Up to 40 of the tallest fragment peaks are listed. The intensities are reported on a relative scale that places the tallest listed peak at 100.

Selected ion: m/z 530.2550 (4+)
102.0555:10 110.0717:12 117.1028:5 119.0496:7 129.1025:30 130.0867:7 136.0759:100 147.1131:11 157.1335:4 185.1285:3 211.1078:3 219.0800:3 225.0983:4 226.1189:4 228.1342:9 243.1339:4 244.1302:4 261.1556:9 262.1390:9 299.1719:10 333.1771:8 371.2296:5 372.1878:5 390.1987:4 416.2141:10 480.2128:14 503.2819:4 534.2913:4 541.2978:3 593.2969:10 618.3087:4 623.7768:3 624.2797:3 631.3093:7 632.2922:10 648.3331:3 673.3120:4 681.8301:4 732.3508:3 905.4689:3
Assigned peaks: 147.1131: y1, 262.1390: y2, 333.1771: y3, 480.2128: y4, 593.2969: y5, 371.2296: b3, 534.2913: b4, 648.3331: b5, 632.2922: b10^2+, 681.8301: b11^2+, 129.1025: y1-18, 130.0867: y1-17, 244.1302: y2-18, 416.2141: y4-64, 905.4689: y8-64, 631.3093: b5-17, 623.7768: b10-17^2+, 673.3120: b11-17^2+, 219.0800: int. M[+15.9949]A, 225.0983: int. SH, 243.1339: int. LE, 102.0555: immonium E, 110.0717: immonium H, 136.0759: immonium Y, 624.2797: b10-17^2+ iso1
Possible sequences:
1. KLEYNYNSHNVYIM[+15.9949]ADK (prob. 99%)
Modifications: oxidation on M14
Calculated monoisotopic mass: 2116.9888 Da
Precursor mass error: +1.0 ppm
Matched intensity: 78%
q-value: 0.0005
Source protein: Green fluorescent protein (GFP, P42212)
Position in protein: 140-156
Protein's organism: Aequorea victoria
Measured neutral mass: 2116.991 Da
Order not shown by the fragments: K1-E3, Y6-N10

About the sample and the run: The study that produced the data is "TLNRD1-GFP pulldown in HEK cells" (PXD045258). Biological source: Homo sapiens. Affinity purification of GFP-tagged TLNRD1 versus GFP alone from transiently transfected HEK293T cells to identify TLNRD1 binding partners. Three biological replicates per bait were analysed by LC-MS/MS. Sample details: strain: HEK293T; material: cell lysate; genotype: transient expression of GFP; treatment: GFP bait (control); medium: DMEM with 10% fetal bovine serum; extract: GFP-Trap pulldown. Peptides were generated by digestion with trypsin. These are HCD spectra acquired on Orbitrap Fusion Lumos.